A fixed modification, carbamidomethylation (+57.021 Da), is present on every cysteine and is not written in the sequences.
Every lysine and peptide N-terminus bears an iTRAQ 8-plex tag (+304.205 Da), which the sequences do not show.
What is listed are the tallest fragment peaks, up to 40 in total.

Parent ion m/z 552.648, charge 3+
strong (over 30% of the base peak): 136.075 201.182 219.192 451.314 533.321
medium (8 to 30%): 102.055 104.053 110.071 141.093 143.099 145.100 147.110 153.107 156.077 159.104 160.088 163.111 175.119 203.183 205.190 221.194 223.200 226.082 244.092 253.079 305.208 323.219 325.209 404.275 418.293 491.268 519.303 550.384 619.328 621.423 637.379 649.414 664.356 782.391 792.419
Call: LDMQNEAVK
Estimated confidence: almost certain
Other contenders: n/a
Mods: only the fixed ones
Formula: C57[13C]14H122N18[15N]2O22S
Bonds covered: 7 of 8
Protein's organism: Penaeus vannamei
Neutral mass: 1654.922 Da
Residues whose order the peaks leave open: N5-E6
Interpreted peaks:
Imm-E: 102.06
Imm-M: 104.05
intact tag: 305.21
b1: 418.29
y1: 451.31
b2: 533.32
y2: 550.38
y3: 621.42
b3: 664.36
b4: 792.42

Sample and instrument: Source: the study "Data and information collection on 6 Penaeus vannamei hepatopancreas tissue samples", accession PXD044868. The sample was obtained from Penaeus vannamei. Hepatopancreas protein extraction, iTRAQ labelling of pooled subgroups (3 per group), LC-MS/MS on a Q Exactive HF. The sample was digested using trypsin. Instrument = Q Exactive HF.